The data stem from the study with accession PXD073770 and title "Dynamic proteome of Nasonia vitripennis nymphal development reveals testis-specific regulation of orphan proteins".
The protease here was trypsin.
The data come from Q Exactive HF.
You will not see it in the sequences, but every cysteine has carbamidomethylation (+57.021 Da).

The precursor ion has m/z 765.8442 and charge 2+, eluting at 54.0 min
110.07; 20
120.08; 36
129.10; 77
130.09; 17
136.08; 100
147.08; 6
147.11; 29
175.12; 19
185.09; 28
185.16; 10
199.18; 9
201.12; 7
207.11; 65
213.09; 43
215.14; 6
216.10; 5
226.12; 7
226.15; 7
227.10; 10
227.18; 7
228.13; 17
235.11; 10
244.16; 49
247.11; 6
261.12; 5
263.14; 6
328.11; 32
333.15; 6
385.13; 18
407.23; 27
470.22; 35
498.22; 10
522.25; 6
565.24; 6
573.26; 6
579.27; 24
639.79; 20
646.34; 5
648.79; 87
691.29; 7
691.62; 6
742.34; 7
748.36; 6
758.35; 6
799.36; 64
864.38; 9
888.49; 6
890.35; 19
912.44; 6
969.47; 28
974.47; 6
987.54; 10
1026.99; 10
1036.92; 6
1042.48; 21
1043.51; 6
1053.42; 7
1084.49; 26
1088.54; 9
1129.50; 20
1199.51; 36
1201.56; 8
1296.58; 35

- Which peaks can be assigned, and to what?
  y1 at 147.11; y2 at 244.16; y3 at 407.23; y4 at 522.25; y5 at 579.27; y6 at 742.34; y7 at 799.36; y8 at 912.44; y9 at 969.47; y10 at 1084.49; y11 at 1199.51; y12 at 1296.58; y12^2 at 648.79; b2 at 235.11; y1-18 at 129.10; y1-17 at 130.09; y2-18 at 226.15; y12-18^2 at 639.79; a2 at 207.11; internal-PD-28 at 185.09; internal-PD at 213.09; internal-GLG at 228.13; internal-YP at 261.12; internal-PDD at 328.11; internal-PDDG at 385.13; internal-PDDGL at 498.22; imm(Y) at 136.08

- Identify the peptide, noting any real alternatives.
  AYPDDGLGYGDYPK (0.99)

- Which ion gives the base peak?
  mz=136.08; ion=imm(Y); description=the immonium ion of tyrosine

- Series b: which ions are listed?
  b2.

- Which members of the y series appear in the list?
  y1, y2, y3, y4, y5, y6, y7, y8, y9, y10, y11 and y12.